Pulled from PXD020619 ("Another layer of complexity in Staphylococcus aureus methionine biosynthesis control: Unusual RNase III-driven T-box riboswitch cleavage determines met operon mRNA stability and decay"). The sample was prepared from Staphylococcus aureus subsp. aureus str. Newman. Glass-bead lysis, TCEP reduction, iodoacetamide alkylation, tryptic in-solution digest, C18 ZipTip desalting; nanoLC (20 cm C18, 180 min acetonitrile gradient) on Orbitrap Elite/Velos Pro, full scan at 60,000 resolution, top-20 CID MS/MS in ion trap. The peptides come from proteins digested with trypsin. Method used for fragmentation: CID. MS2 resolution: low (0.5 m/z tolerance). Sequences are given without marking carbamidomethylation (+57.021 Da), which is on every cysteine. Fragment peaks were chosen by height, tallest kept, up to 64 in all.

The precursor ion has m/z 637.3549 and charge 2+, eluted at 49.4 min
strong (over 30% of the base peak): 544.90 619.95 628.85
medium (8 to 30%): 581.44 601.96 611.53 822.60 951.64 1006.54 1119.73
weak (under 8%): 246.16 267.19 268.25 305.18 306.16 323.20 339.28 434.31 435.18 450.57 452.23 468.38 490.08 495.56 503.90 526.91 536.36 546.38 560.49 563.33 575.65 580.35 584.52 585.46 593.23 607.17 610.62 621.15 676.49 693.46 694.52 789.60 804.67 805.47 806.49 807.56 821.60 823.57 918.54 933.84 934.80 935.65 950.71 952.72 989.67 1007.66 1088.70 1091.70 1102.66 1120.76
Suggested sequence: ANHEQIIEAIK[+8.0142] (firm)
Elemental formula: C49[13C]6H92N14[15N]2O18 | Precursor error: +2.7 ppm | Intensity explained: 71% | Bonds covered: 10 of 10 | Species: Staphylococcus aureus | Observed mass: 1272.695 Da
Matched peaks: 305.18 = b3-18 | 323.20 = b3 | 339.28 = y3 | 435.18 = b4-17 | 452.23 = b4 | 468.38 = y4 | 544.90 = y9^2 | 580.35 = b5 | 581.44 = y5 | 601.96 = y10^2 | 628.85 = precursor-18^2 | 693.46 = b6 | 789.60 = b7-17 | 805.47 = y7-17 | 806.49 = b7 | 807.56 = b7 isotope | 822.60 = y7 | 823.57 = y7 isotope | 918.54 = b8-17 | 935.65 = b8 | 951.64 = y8 | 952.72 = y8 isotope | 989.67 = b9-17 | 1006.54 = b9 | 1007.66 = b9 isotope | 1088.70 = y9 | 1102.66 = b10-17 | 1119.73 = b10 | 1120.76 = b10 isotope